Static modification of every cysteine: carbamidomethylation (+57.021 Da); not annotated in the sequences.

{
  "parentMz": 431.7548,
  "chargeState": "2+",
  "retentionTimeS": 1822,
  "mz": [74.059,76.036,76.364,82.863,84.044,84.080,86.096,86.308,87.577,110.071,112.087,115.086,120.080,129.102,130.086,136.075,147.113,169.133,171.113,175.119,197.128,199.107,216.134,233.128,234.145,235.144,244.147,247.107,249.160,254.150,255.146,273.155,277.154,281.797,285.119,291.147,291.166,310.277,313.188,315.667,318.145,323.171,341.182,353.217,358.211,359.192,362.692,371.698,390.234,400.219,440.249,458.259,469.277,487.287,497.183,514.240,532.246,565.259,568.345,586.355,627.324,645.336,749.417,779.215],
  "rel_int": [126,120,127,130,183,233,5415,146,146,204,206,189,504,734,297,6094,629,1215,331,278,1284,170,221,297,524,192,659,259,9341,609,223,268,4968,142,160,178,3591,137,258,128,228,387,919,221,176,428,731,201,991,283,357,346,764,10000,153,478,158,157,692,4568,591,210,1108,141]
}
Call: LYVPVGSK (high)
PTMs: none
Theoretical neutral mass: 861.4960 Da
Precursor mass error: -1.1 ppm
Matched intensity: 85%
Bonds covered: 7 of 7
Residues whose order the peaks leave open: none
Peak labels: y5 (487.287) | a2 (249.160) | imm(Y) (136.075) | imm(L/I) (86.096) | b2 (277.154) | y6 (586.355) | y3 (291.166) | int(VP) (197.128) | int(VP-CO) (169.133) | y7 (749.417) | y4 (390.234) | int(PVGS) (341.182) | y5-H2O (469.277) | y1-H2O (129.102) | y6-H2O (568.345) | y5++ (244.147) | y1 (147.113) | int(PVG) (254.150) | y2 (234.145) | y1-NH3 (130.086) | y3-H2O (273.155) | imm(K-NH3) (84.080) | y2-H2O (216.134) | int(VPVG) (353.217) | y5-H2O++ (235.144) | b3-H2O (358.211)

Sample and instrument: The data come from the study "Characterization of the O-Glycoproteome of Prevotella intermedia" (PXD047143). The origin of the sample is Prevotella intermedia ATCC 25611 = DSM 20706. Sample conditions: strain: ATCC 25611. The peptides result from digestion with trypsin. For these measurements the instrument was Orbitrap Fusion Lumos.